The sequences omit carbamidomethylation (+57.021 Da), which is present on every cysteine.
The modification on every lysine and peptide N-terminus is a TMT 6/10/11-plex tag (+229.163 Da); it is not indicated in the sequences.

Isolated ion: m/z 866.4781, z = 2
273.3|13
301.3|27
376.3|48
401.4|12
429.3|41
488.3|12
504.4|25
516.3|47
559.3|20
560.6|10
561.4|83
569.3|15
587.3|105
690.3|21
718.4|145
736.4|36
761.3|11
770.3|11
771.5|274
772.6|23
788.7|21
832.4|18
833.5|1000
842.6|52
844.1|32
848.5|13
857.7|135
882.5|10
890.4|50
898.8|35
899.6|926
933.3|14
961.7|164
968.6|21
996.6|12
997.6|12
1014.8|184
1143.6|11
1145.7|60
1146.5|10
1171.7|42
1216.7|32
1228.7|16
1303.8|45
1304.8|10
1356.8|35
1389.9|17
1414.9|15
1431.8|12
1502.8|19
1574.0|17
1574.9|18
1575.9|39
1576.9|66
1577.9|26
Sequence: AQSAMN[+0.9840]GAPLGQK
Reliability: 0.99
Competing matches: none found
Calculated monoisotopic mass: 1730.9391 Da; Precursor error: +1.5 ppm; Matched intensity: 86%; Bond coverage: 11 of 12; Protein: Polyadenylate-binding protein (PAPYR_3454, A0ABQ8UML7); Position in protein: 864-876; Order taken from the database: P9-L10
Explained peaks: b1 = 301.3 | y1 = 376.3 | b2 = 429.3 | y2 = 504.4 | b3 = 516.3 | y3 = 561.4 | b4 = 587.3 | a5 = 690.3 | b5 = 718.4 | y5 = 771.5 | y5 iso1 = 772.6 | b6 = 833.5 | y6 = 842.6 | precursor-H2O(2+) = 857.7 | b7 = 890.4 | y7 = 899.6 | b8 = 961.7 | y8 = 1014.8 | y9 = 1145.7 | y9 iso1 = 1146.5 | b10 = 1171.7 | y10 = 1216.7 | b11 = 1228.7 | y11 = 1303.8 | y11 iso1 = 1304.8 | b12 = 1356.8

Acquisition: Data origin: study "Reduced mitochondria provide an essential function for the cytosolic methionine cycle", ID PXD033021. The sample under study is from Paratrimastix pyriformis. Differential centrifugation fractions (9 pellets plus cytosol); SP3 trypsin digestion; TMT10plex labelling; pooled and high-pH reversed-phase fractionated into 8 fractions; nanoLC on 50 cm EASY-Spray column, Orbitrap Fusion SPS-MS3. Sample details: material: cells; tmt channels: differential centrifugation subcellular fractions (LOPIT). Proteolysis was carried out with trypsin. Instrument: Orbitrap Fusion, CID. Fragment m/z values are accurate only to about 0.5.